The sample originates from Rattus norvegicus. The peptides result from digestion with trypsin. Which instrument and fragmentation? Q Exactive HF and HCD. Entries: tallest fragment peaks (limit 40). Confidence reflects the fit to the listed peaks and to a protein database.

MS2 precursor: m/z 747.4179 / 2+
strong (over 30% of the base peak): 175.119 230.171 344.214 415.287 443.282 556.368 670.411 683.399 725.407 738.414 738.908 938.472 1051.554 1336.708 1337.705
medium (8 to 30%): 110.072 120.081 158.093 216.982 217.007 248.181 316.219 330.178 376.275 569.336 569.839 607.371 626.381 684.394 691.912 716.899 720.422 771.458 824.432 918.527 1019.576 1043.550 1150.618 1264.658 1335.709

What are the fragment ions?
{"175.119": "y1 +R", "824.432": "y7", "938.472": "y8 +N", "1051.554": "y9 +I", "1150.618": "y10 +V", "344.214": "b1 +(tmt)-N", "443.282": "b2 +V", "556.368": "b3 +I", "670.411": "b4 +N", "771.458": "b5 +T", "918.527": "b6 +F", "1019.576": "b7 +T", "158.093": "y1-NH3", "330.178": "y3-NH3", "316.219": "a1", "415.287": "a2", "738.414": "precursor-H2O++", "738.908": "precursor-NH3++", "120.081": "imm. F", "230.171": "tag ion"}

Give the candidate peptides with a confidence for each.
(tmt)-NVINTFTQTAR
Estimated confidence: 0.99

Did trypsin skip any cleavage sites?
It has none.

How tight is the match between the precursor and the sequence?
With a calculated m/z of 747.4173, the error comes to +0.8 ppm.

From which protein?
NADPH:adrenodoxin oxidoreductase, mitochondrial (Fdxr, P56522), residues 94 to 104.